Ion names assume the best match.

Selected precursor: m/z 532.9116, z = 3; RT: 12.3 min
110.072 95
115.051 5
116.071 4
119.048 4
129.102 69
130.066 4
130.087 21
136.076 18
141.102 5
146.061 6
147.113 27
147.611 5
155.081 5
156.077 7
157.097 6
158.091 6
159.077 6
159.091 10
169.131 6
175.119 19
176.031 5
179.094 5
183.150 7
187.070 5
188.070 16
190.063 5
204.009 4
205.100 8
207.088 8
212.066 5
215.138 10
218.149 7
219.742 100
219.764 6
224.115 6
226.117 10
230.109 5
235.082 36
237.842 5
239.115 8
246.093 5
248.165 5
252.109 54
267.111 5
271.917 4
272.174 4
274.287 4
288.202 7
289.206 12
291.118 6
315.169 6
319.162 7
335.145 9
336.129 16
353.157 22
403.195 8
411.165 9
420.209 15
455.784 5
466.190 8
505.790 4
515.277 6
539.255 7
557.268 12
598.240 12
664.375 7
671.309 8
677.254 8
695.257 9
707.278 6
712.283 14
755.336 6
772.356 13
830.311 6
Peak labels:
immonium H 110.072
y_1-H2O 129.102
b_2 252.109
b_2-NH3 235.082
y_1 147.113
b_3 353.157
y_1-NH3 130.087
b_3-NH3 336.129
y_4 420.209
b_6 712.283
y_7 772.356
y_5 557.268
b_5 598.240
internal IT 215.138
internal HTGD 411.165
b_3-H2O 335.145
b_6-NH3 695.257
internal HT 239.115
y_6 671.309
b_4-H2O 466.190
y_5-H2O 539.255
y_3 319.162
a_2 224.115
y_7-NH3 755.336
internal TG 159.077
internal MN 246.093
Peptide call: NHTMNNITNHTGDK [99%]
Chemical formula: C63H101N23O24S
Calculated monoisotopic mass: 1595.7111 Da
Precursor mass error: +1.2 ppm
Explained intensity: 55%

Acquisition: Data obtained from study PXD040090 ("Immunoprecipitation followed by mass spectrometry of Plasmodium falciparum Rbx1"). Sample species: Plasmodium falciparum 3D7. Experimental condition: genotype: episomal PfRbx1-myc expression; treatment: Myc-Trap immunoprecipitation; extract: anti-Myc immunoprecipitate eluate. The protease used was trypsin. Recorded with HCD fragmentation (instrument: Q Exactive HF).